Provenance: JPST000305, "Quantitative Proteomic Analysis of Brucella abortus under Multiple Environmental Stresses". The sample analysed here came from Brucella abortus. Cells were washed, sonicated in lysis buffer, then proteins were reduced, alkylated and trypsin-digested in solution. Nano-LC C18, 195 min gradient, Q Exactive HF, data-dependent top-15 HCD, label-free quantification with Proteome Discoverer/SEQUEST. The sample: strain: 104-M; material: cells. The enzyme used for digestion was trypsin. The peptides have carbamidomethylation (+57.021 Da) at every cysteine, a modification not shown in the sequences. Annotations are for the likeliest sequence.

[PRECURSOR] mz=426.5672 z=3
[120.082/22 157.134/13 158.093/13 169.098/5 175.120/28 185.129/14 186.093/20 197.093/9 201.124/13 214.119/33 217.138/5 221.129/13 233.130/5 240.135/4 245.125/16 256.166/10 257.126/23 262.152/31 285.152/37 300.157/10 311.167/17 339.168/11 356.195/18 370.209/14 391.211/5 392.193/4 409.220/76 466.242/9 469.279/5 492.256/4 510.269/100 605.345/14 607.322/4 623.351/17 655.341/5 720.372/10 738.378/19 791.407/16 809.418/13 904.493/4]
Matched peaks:
  175.120 y1
  262.152 y2
  409.220 y3
  510.269 y4
  623.351 y5
  738.378 y6
  809.418 y7
  214.119 b2
  356.195 b4
  469.279 b5
  655.341 b7
  158.093 y1-NH3
  245.125 y2-NH3
  391.211 y3-H2O
  392.193 y3-NH3
  492.256 y4-H2O
  605.345 y5-H2O
  720.372 y6-H2O
  791.407 y7-H2O
  904.493 y8-H2O
  197.093 b2-NH3
  339.168 b4-NH3
  157.134 internal AL-CO
  185.129 internal AL
  256.166 internal AAL
  257.126 internal NAA
  300.157 internal LAD
  370.209 internal NAAL
  120.082 immonium F
Possible peptides:
- VNAALADLTFSR [99%]
Elemental formula: C56H92N16O18 | Precursor mass error: +1.7 ppm | Cleavages seen: 9 of 11 | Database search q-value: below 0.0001 | Protein match: Large ribosomal subunit protein uL22 (rplV, Q57CR3) | Residues: 41-52 | Protein's organism: Brucella abortus